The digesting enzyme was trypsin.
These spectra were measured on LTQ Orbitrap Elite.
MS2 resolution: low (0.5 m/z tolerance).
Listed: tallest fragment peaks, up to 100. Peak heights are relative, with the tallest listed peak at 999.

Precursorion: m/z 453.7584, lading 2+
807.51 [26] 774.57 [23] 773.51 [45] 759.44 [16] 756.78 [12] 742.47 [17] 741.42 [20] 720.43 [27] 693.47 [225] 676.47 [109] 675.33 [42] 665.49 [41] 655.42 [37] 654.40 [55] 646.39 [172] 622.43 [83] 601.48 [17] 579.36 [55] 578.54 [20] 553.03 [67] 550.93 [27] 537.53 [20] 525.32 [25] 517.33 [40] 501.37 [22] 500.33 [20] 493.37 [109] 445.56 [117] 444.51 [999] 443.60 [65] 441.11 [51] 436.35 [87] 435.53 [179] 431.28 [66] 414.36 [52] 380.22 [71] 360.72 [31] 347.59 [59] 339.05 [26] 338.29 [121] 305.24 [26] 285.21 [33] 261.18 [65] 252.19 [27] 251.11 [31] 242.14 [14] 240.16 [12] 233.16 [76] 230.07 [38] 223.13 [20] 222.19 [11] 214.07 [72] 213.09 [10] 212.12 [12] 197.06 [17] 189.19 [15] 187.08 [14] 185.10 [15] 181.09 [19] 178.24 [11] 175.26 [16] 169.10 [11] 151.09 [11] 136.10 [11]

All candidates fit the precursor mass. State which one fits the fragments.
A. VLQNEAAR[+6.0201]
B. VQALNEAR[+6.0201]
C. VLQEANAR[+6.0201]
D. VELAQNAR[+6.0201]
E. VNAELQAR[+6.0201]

Answer: E
Matching b and y ions: 6 for A, 4 for B, 6 for C, 4 for D and 12 for E.

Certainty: 99%
Peak labels:
- 214.07: b2
- 252.19: y2
- 285.21: b3
- 338.29: y6-H2O++
- 380.22: y3
- 414.36: b4
- 444.51: prec-H2O++
- 493.37: y4
- 622.43: y5
- 655.42: b6
- 676.47: y6-NH3
- 693.47: y6
- 807.51: y7